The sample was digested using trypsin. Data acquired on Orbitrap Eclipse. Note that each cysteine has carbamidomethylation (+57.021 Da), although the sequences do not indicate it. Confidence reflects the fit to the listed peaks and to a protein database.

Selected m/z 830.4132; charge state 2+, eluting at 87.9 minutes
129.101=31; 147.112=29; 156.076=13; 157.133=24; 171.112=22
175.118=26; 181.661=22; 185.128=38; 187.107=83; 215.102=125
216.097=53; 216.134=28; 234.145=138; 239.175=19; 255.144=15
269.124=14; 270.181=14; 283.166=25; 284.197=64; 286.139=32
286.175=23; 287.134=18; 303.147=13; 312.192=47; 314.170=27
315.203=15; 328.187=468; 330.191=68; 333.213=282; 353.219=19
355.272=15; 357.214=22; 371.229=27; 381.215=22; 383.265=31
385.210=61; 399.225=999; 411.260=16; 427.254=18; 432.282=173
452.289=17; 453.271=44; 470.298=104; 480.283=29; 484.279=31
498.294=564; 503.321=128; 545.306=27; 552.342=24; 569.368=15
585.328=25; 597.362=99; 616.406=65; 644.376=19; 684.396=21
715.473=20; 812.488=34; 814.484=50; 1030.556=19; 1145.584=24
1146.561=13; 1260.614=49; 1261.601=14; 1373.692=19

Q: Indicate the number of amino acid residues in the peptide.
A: The peptide has 16 residues.

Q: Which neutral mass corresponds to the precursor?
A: M = (m/z − 1.00728) × 2 = 1658.812 Da.

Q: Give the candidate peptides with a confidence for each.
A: NTALDDTDGLVTATPR (firm)

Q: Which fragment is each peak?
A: 175.118 (y1), 545.306 (y5), 644.376 (y6), 814.484 (y8), 1030.556 (y10), 1145.584 (y11), 1260.614 (y12), 1373.692 (y13), 216.097 (b2), 287.134 (b3), 255.144 (y2-17), 399.225 (y8-17(2+)), 269.124 (b3-18), 270.181 (internal GLV), 286.139 (internal DGL), 286.175 (internal TAL), 371.229 (internal GLVT), 385.210 (internal DGLV)

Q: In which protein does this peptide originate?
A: Purine nucleoside phosphorylase Rv2149c (Rv2149c, P9WKD5), residues 89 to 104.

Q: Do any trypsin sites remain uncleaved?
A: No site was missed.

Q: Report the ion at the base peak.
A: m/z: 399.225 | Ion: y8-17(2+) | Description: the last 8 residues (GLVTATPR), charge 2+ after loss of ammonia

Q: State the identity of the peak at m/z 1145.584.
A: The peak at m/z 1145.584 is assigned to y11, which represents the last 11 residues (DTDGLVTATPR), charge 1+.